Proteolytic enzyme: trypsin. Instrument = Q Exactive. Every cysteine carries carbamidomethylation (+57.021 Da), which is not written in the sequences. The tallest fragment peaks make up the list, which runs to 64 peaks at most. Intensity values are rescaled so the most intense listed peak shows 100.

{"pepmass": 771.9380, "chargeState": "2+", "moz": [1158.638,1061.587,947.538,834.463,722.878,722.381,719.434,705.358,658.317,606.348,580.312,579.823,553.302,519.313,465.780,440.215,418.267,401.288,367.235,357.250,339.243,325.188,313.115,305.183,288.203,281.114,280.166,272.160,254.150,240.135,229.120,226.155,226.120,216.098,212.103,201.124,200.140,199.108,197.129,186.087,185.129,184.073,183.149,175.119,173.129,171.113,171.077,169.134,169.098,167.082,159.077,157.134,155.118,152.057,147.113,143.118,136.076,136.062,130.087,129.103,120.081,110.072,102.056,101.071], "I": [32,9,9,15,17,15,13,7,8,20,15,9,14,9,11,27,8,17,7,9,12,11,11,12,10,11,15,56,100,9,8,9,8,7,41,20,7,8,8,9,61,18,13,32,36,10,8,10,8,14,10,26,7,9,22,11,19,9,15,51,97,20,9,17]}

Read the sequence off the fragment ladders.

The precursor at m/z 771.9380, charge 2+, has a neutral mass of 1541.861 Da.

Starting from water plus a proton (19.018), the y series reads from the C-terminus:
y1 147.113: +128.095 = K
y3 305.183: +158.070 = possibly A + S, or G + T (order not shown)
y4 418.267: +113.084 = L/I
y5 519.313: +101.046 = T
y6 606.348: +87.035 = S
y7 719.434: +113.086 = L/I
y8 834.463: +115.029 = D
y9 947.538: +113.075 = L/I
y10 1061.587: +114.049 = N
y11 1158.638: +97.051 = P
Between the last y ion and the whole peptide (MH+): 384.23 = a gap of unknown composition

From a start of one proton (1.007), the b ions read from the N-terminal end:
b2 185.129: +184.122 = possibly A + L/I (order not shown)
b3 272.160: +87.031 = S

b 272.160 plus y 1158.638 differs from the neutral mass plus two protons by 113.08 = L/I

Combined: <184.122>SLPNLDLSTL<158.070>K. These steps give only the mass of each gap. I and L are not distinguished.

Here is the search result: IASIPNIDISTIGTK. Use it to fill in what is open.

The gap of 184.122 is IA, calculated 184.121.
The gap of 158.070 is GT, calculated 158.069.
The whole peptide comes to 1541.866 Da, against 1541.861 measured.

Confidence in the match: 99%
Ion assignments: 147.113 y1 | 305.183 y3 | 418.267 y4 | 519.313 y5 | 606.348 y6 | 719.434 y7 | 834.463 y8 | 947.538 y9 | 1061.587 y10 | 1158.638 y11 | 579.823 y11^2+ | 185.129 b2 | 272.160 b3 | 129.103 y1-H2O | 130.087 y1-NH3 | 254.150 b3-H2O | 367.235 b4-H2O | 157.134 a2 | 325.188 internal IPN | 440.215 internal PNID | 553.302 internal PNIDI